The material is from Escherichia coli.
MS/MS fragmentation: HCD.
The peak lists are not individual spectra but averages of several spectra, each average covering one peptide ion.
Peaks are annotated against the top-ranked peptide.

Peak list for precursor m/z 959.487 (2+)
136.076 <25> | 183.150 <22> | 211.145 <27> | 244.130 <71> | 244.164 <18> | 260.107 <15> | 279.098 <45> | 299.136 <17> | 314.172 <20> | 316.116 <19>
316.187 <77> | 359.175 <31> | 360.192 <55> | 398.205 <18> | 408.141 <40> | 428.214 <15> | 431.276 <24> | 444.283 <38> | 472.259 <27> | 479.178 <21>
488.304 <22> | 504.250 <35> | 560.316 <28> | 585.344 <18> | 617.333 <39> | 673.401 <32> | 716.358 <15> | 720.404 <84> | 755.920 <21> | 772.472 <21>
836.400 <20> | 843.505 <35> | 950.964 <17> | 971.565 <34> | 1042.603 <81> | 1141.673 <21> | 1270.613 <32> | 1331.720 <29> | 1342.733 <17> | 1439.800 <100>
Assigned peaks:
m/z 1439.80: y14+
m/z 720.40: y14++
m/z 1042.60: y10+
m/z 279.10: b2+
m/z 408.14: b3+
m/z 843.51: y8+
m/z 971.57: y9+
m/z 673.40: y6+
m/z 560.32: y5+
m/z 136.08: Y immonium
m/z 431.28: y4+
m/z 772.47: y7+
m/z 755.92: y15++
m/z 1141.67: y11+
m/z 479.18: b4+
m/z 314.17: int. IEA
m/z 316.12: int. DEA
m/z 398.21: int. PSNV
m/z 299.14: int. PSN
What it could be:
1) YDEAPSNVAQAVIEARGK - 99%
PTMs: none
Backbone bonds with an ion: 11 of 17
Protein: Elongation factor G (fusA, P0A6M8)
Residues: 687-704
Taxon: Escherichia coli